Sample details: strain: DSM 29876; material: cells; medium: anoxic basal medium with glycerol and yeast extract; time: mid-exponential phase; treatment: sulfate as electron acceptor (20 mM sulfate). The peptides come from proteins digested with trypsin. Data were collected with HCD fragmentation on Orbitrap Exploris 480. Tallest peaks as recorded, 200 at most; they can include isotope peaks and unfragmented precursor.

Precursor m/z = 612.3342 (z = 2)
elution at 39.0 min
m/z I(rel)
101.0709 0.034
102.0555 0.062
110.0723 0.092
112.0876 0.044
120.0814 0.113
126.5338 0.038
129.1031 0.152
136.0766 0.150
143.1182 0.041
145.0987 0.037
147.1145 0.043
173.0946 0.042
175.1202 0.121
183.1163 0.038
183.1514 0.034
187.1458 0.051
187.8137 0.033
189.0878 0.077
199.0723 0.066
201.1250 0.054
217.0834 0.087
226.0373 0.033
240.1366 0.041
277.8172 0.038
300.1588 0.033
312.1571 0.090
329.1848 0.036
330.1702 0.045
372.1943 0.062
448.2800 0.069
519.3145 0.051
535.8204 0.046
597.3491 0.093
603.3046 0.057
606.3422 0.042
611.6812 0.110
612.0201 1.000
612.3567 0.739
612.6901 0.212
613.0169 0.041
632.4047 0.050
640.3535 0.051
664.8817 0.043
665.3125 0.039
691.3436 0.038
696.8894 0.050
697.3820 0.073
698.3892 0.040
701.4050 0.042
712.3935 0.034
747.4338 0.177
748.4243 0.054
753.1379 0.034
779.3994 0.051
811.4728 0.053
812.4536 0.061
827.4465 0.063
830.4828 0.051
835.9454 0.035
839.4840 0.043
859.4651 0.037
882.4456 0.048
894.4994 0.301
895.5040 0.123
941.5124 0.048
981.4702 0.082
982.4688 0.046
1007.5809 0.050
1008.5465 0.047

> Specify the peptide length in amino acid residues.
Residue count: 11.

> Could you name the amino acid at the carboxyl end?
K, that is, lysine.

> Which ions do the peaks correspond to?
| m/z | ion |
|---|---|
| 147.1145 | y1 +K |
| 448.2800 | y4 +SLT |
| 519.3145 | y5 +A |
| 632.4047 | y6 +L |
| 747.4338 | y7 +D |
| 894.4994 | y8 +F |
| 1007.5809 | y9 +I |
| 217.0834 | b2 +DT |
| 330.1702 | b3 +I |
| 129.1031 | y1-H2O |
| 199.0723 | b2-H2O |
| 312.1571 | b3-H2O |
| 189.0878 | a2 |
| 300.1588 | int. DLA |
| 120.0814 | imm. F |
| 895.5040 | y8 M+1 |

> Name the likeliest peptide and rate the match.
DTIFDLASLTK (99%)

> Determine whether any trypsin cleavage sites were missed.
The peptide contains none.